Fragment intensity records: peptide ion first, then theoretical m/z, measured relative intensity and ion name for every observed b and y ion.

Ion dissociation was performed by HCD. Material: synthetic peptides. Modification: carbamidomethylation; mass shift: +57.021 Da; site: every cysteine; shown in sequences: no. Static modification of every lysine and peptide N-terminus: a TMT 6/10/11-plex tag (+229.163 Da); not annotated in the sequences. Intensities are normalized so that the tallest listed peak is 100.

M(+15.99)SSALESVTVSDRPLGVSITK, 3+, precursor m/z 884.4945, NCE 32
376.276[29] <y1>; 477.323[14] <y2>; 600.387[100] <y9++>; 677.440[14] <y4>
804.909[14] <b13++>; 894.525[29] <y15++>; 959.046[14] <y16++>; 1043.666[29] <y8>
1051.107[14] <y18++>; 1094.623[29] <y19++>; 1138.139[43] <y20++>

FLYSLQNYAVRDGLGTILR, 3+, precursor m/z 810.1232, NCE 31
175.119[100] <y1>; 288.203[7] <y2>; 377.239[54] <b1>; 401.287[4] <y3>
490.323[39] <b2>; 559.356[14] <y5>; 585.851[7] <y11++>; 653.386[25] <b3>
667.383[7] <y12++>; 724.404[7] <y13++>; 729.462[89] <y7>; 740.418[36] <b4>
788.434[11] <y14++>; 792.940[14] <b11++>; 844.489[29] <y8>; 844.976[7] <y15++>
850.454[71] <b12++>; 853.502[29] <b5>; 878.965[4] <b13++>; 888.492[25] <y16++>
935.507[11] <b14++>; 964.017[11] <b15++>; 970.023[46] <y17++>; 981.561[18] <b6>
1014.541[39] <b16++>; 1026.565[50] <y18++>; 1071.083[36] <b17++>; 1095.604[21] <b7>
1127.625[46] <b18++>; 1258.667[7] <b8>; 1329.704[7] <b9>

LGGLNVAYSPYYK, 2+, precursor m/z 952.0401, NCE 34
343.254[35] <b1>; 376.276[50] <y1>; 400.276[13] <b2>; 457.297[19] <b3>
539.339[32] <y2>; 570.381[27] <b4>; 684.424[54] <b5>; 702.402[5] <y3>
783.493[52] <b6>; 799.455[100] <y4>; 854.530[59] <b7>; 886.487[55] <y5>
1017.593[44] <b8>; 1049.551[35] <y6>; 1104.625[47] <b9>; 1120.588[41] <y7>
1219.656[12] <y8>; 1333.699[14] <y9>; 1364.741[8] <b11>; 1527.804[5] <b12>
1560.826[10] <y12>